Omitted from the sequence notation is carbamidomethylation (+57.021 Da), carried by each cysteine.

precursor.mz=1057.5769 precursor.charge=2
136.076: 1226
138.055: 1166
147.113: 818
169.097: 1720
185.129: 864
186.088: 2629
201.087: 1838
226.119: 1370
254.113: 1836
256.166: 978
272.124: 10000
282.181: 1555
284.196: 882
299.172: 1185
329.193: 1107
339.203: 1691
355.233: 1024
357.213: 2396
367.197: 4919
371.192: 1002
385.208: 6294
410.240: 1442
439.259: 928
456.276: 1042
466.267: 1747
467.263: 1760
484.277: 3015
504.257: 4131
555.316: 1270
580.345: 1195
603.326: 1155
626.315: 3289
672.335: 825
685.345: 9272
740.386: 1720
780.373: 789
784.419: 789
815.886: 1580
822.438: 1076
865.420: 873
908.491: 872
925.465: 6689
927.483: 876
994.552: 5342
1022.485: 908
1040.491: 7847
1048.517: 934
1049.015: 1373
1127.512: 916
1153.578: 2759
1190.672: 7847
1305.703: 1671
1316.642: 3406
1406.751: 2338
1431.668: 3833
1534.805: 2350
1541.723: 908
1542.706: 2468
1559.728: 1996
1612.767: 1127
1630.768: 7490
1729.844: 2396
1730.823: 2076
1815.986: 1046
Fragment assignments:
329.193 y3 +PGR
685.345 y6 +PVC
784.419 y7 +V
994.552 y9 +PL
1190.672 y11 +PV
1305.703 y12 +D
1406.751 y13 +T
1534.805 y14 +Q
1815.986 y17 +PAI
908.491 y17++
186.088 b2 +AN
299.172 b3 +I
467.263 b5 +PA
580.345 b6 +I
282.181 int IPA
410.240 int PAIQ
626.315 int PAIQTD
Best match: ANIPAIQTDPVPLVPVCPGR [very strong]
Mods: only the fixed ones
Monoisotopic mass: 2113.1354 Da
Cleavages seen: 11 of 19
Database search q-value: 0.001
Protein match: Cystatin fetuin-A-type domain-containing protein (A0A8C4HHJ3)
Organism: Dicentrarchus labrax
Precursor neutral mass: 2113.139 Da
Peptide ends: one end was not made by the enzyme
Stretches of unproven order: A1-N2, P4-A5, P10-V11, P12-L13, P15-C17, P18-R20

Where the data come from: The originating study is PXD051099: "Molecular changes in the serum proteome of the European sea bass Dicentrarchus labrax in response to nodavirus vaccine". organism=Dicentrarchus labrax. Sample details: material: blood serum. Cleaved with trypsin. Data acquired on Orbitrap Exploris 480.